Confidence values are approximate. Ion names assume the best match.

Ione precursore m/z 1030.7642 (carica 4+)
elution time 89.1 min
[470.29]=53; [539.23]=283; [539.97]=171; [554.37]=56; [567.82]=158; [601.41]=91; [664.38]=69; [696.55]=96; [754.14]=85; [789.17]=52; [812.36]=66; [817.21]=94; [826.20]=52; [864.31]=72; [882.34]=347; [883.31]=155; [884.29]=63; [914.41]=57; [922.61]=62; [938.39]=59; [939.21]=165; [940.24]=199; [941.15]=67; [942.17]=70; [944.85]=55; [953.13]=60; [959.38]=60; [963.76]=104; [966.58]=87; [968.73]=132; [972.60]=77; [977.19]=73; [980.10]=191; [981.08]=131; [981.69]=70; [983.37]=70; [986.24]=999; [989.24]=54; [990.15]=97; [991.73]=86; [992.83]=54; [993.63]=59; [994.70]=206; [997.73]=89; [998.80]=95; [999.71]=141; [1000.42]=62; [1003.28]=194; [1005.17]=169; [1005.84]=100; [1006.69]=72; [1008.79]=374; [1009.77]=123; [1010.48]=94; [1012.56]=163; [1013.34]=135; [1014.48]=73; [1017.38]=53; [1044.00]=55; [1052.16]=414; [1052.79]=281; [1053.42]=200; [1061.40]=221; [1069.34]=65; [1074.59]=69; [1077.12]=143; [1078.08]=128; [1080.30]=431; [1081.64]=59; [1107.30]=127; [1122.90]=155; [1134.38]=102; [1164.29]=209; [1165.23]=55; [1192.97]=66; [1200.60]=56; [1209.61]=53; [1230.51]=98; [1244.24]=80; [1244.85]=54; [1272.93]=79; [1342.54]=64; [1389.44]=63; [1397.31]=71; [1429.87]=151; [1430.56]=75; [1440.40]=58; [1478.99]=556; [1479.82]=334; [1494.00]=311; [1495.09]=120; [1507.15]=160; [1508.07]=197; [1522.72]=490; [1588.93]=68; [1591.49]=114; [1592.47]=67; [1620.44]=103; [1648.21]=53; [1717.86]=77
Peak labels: -
Best match: unassigned
Observed mass: 4119.028 Da

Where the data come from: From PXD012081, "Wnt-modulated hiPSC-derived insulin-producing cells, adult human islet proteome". This one is from Homo sapiens. The sample: run type: fraction series; material: hiPSC-derived pancreatic endocrine cells and adult pancreatic islets (mixed in TMT pool); extract: basic pH reversed-phase peptide fraction. Protease used: trypsin. Tandem mass spectra were obtained on Orbitrap Fusion by means of CID fragmentation. Fragment m/z values are accurate only to about 0.5.